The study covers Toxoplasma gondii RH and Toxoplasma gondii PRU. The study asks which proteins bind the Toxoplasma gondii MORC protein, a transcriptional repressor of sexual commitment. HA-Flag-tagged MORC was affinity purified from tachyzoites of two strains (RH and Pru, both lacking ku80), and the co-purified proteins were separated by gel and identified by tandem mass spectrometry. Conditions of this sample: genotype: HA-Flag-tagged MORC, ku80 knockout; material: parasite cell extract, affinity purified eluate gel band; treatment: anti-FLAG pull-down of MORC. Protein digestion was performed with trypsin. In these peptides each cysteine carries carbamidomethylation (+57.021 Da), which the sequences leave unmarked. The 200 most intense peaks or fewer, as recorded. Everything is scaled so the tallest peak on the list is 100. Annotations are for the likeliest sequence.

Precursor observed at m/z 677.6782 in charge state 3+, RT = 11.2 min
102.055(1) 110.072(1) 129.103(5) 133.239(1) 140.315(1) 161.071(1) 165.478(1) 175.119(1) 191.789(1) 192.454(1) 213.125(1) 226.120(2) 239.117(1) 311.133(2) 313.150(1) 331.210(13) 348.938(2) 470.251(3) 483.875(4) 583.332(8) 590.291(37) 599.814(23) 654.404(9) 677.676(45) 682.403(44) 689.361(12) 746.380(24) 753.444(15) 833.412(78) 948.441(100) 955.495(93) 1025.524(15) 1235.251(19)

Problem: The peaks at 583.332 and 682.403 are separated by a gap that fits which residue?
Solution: A gap of 99.071 fits valine (V), residue mass 99.068.

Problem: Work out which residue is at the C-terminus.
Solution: Arginine, symbol R.

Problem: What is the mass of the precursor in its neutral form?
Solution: The value is 2030.013 Da, the product of (m/z − 1.00728) and 3.

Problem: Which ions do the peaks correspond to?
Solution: y1 175.119, y3 331.210, y6 590.291, y7 689.361, y8 746.380, y9 833.412, y10 948.441, b4 470.251, b5 583.332, b6 682.403, b7 753.444, b9 955.495, b11²⁺ 599.814, a6 654.404, precursor³⁺ 677.676

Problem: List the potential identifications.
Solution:
#1 RQQGLVASDKDSGVGSDVGR	firm